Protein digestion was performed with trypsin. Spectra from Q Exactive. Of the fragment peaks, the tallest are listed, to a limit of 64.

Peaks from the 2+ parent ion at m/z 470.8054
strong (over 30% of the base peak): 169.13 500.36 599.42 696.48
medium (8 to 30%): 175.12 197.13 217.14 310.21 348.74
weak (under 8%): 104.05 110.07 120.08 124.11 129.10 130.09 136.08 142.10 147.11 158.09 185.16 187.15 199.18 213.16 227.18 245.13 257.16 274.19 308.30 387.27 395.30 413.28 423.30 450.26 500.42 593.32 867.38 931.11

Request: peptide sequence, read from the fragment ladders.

The precursor m/z of 470.8054 at charge 2+ translates to a neutral mass of 939.596 Da.

y series, read from the C-terminus, beginning at water plus a proton (19.018):
y1 175.12: +156.10 = R
y2 274.19: +99.07 = V
y3 387.27: +113.08 = L/I
y4 500.36: +113.09 = L/I
y5 599.42: +99.06 = V
y6 696.48: +97.06 = P
From the end of the y ladder to the whole peptide (MH+): 244.12 = a gap, perhaps F + P, or L/I + M

So far the sequence reads [gap 244.12]PVLLVR, with masses in place of the unread parts. L stands for leucine or isoleucine, which have the same mass.

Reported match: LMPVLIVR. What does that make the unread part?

- LM: calculated 244.125, observed 244.12
Total: 939.594 Da calculated, 939.596 Da from the precursor.

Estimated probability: 0.99
Peaks accounted for: 175.12 (y1) | 274.19 (y2) | 387.27 (y3) | 500.36 (y4) | 599.42 (y5) | 696.48 (y6) | 348.74 (y6²⁺) | 245.13 (b2) | 158.09 (y1-NH3) | 257.16 (y2-NH3) | 217.14 (a2) | 169.13 (internal PV-CO) | 185.16 (internal VL-CO) | 197.13 (internal PV) | 199.18 (internal LI-CO) | 213.16 (internal VL) | 227.18 (internal LI) | 310.21 (internal PVL) | 423.30 (internal PVLI) | 104.05 (Imm-M)